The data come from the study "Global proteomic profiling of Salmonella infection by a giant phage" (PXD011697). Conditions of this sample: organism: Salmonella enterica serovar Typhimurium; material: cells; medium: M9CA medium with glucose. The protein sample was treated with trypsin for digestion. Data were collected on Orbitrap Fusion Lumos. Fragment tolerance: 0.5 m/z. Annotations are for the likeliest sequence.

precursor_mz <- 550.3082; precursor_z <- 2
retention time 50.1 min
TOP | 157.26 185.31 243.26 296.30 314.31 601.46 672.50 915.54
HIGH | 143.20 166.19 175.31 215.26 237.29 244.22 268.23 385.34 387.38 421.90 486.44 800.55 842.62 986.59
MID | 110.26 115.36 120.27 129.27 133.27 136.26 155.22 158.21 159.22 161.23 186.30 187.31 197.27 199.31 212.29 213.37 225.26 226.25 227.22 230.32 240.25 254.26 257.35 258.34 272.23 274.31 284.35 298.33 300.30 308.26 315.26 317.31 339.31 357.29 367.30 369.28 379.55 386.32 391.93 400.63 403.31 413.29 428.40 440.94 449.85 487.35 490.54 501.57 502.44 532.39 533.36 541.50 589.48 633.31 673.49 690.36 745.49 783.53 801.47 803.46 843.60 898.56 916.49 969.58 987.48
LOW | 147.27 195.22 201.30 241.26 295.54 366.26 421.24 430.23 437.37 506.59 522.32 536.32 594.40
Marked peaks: y1 +R at 175.31; y2 +V at 274.31; y3 +L at 387.38; y4 +V at 486.44; y5 +D at 601.46; y6 +A at 672.50; y7 +Q at 800.55; y8 +D at 915.54; y9 +A at 986.59; b2 +LA at 185.31; b3 +D at 300.30; b4 +Q at 428.40; y2-NH3 at 257.35; y3-H2O at 369.28; y7-NH3 at 783.53; y8-NH3 at 898.56; y9-NH3 at 969.58; a2 at 157.26; a3 at 272.23; parent-H2O++ at 541.50; y4 isotope at 487.35; y6 isotope at 673.49; y7 isotope at 801.47; y8 isotope at 916.49; y9 isotope at 987.48
Likeliest peptide: LADQADVLVR
Conf.: confident, 99%
Elemental formula: C47H82N14O16
Theoretical neutral mass: 1098.6033 Da
Mass error: -1.3 ppm
Bond coverage: 9 of 9
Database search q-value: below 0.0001
Residues the ladder does not order: none